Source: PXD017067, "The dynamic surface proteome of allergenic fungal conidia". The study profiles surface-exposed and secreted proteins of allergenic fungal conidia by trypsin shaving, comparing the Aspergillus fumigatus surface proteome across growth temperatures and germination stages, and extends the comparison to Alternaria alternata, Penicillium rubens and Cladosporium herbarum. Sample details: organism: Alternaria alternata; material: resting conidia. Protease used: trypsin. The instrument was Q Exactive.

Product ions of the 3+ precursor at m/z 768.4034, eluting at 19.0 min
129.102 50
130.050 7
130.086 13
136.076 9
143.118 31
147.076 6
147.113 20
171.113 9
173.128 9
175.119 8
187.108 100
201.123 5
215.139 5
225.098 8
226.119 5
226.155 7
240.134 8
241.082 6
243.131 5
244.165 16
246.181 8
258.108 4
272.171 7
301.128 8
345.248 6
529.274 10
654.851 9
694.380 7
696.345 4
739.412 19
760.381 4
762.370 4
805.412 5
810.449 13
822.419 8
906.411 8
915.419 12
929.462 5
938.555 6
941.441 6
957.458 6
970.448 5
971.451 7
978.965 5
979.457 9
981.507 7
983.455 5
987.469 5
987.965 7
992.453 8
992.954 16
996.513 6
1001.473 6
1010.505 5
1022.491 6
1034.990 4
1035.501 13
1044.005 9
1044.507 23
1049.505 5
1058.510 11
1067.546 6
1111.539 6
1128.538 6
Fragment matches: 147.113 (y1), 246.181 (y2), 345.248 (y3), 173.128 (y3++), 694.380 (y6), 760.381 (y13++), 1010.505 (y17++), 171.113 (b2), 996.513 (b9), 1111.539 (b10), 805.412 (b14++), 129.102 (y1-H2O), 130.086 (y1-NH3), 971.451 (b17-NH3++), 143.118 (a2), 136.076 (imm(Y))
Likeliest peptide: GIIETNRPDDKNKQYADVVK (prob. 0.99)
PTMs: none
Formula: C99H163N29O34
Order not shown by the fragments: G1-I2, E4-R7, P8-D9, K11-Q14, Y15-D17